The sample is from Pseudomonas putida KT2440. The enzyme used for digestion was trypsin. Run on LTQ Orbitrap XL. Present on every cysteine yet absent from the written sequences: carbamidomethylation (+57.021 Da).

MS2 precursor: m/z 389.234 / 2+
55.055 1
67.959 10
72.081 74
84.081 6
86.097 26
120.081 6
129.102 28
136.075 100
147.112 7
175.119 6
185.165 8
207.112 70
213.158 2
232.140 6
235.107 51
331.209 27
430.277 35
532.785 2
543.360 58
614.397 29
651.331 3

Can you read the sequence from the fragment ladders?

The precursor ion at m/z 389.234 carries charge 2+, so its neutral mass is 776.453 Da.

The y series goes from the C-terminus, and its starting value is water plus a proton (19.018):
y1 175.119: +156.101 = R
y2 232.140: +57.021 = G
y3 331.209: +99.069 = V
y4 430.277: +99.068 = V
y5 543.360: +113.083 = L/I
y6 614.397: +71.037 = A
Intact peptide (MH+) less the final y ion: 163.06 = Y

Match: YALVVGR, calculated mass 776.454 Da. Caveat: nothing in these steps tells L from I.

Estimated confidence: 99%
Labelled peaks:
V immonium: 72.081
L/I immonium: 86.097
Y immonium: 136.075
y1: 175.119
LV-CO internal: 185.165
a2: 207.112
LV internal: 213.158
y2: 232.140
b2: 235.107
y3: 331.209
y4: 430.277
y5: 543.360
y6: 614.397